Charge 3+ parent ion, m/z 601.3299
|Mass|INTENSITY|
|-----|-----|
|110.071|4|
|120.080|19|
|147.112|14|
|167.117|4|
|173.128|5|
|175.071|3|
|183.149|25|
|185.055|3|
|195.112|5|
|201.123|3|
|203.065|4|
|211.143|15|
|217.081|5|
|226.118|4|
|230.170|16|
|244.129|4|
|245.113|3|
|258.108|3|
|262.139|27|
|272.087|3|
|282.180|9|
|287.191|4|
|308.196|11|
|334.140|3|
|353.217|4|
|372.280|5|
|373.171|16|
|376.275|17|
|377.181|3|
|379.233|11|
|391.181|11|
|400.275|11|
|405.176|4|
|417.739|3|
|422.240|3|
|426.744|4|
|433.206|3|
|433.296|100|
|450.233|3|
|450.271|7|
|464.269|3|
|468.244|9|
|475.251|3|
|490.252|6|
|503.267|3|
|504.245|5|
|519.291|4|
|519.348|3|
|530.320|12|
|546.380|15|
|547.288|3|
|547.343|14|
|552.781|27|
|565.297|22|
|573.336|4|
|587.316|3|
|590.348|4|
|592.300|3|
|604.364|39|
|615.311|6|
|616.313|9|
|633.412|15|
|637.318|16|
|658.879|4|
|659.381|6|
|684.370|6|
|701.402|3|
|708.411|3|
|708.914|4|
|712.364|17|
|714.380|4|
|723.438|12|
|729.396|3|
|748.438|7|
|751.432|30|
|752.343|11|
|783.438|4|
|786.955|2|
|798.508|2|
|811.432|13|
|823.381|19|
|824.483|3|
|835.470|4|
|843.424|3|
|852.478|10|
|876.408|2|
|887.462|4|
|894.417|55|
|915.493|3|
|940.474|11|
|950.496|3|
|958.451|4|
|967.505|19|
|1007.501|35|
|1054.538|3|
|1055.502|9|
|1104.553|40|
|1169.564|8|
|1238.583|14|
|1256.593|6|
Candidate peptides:
#1 [+229.1629]-GIFGFTDSDSIGK[+229.1629] (secure, 99%)
Modified residues: a TMT 6/10/11-plex tag on the N-terminus and a TMT 6/10/11-plex tag on K13
Elemental formula: C76[13C]8H130N16[15N]2O25
Protein match: Tryptophan--tRNA ligase, cytoplasmic (WARS1, A0ABI7XNA1)
Residues: 270-282
Taxon: Felis catus
Observed mass: 1800.968 Da
Stretches of unproven order: none
Labelled peaks: 376.28 y1 | 433.30 y2 | 546.38 y3 | 633.41 y4 | 748.44 y5 | 835.47 y6 | 950.50 y7 | 287.19 b1 | 400.28 b2 | 547.34 b3 | 604.36 b4 | 751.43 b5 | 852.48 b6 | 967.51 b7 | 1054.54 b8 | 1169.56 b9 | 1256.59 b10 | 1238.58 b10-H2O | 372.28 a2 | 519.35 a3 | 723.44 a5 | 824.48 a6 | 373.17 internal DSIG | 120.08 immonium F | 230.17 whole tag

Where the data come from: The material is from Felis catus. The sample: material: kidney medulla. enzyme=trypsin. The experiment used Orbitrap Fusion Lumos as its mass spectrometer.